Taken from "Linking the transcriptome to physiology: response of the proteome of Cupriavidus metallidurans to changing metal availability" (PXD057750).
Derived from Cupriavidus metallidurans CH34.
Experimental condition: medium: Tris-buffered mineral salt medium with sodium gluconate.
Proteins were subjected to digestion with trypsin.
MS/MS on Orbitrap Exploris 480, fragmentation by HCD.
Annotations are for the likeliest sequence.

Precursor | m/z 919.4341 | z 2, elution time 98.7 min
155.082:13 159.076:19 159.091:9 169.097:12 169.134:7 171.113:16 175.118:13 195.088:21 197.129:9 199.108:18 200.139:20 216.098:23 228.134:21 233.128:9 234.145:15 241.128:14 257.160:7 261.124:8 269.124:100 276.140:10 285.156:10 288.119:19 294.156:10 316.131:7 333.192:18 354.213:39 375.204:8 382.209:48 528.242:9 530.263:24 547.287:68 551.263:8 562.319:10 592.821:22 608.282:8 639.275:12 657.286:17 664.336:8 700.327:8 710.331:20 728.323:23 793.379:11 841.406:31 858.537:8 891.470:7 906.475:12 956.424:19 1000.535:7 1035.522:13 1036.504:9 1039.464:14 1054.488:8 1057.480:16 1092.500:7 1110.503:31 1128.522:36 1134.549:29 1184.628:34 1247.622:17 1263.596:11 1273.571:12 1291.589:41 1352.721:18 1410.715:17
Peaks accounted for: internal PGN at 269.124, internal GNL at 285.156, internal DTA at 288.119, y3-H2O at 375.204, internal PGNL at 382.209, y5-NH3 at 530.263, y5 at 547.287, b6-H2O at 639.275, b6 at 657.286, a7 at 700.327, b7 at 728.323, b8 at 841.406, b9 at 956.424, b10-H2O at 1039.464, b10 at 1057.480, b11-H2O at 1110.503, b11 at 1128.522, a12 at 1263.596, b12-H2O at 1273.571, b12 at 1291.589
Best hit: SETTHTAIDTAYPGNLF
Conf.: 90%
Next best: -
Modifications: none
Elemental formula: C81H120N20O29
Share of listed intensity explained: 47%
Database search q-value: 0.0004
From protein: Guanylate kinase (gmk, Q1LQ34)
Residues: 2-18
Taxon: Cupriavidus metallidurans
Neutral mass: 1836.854 Da
Stretches of unproven order: S1-T6, P13-F17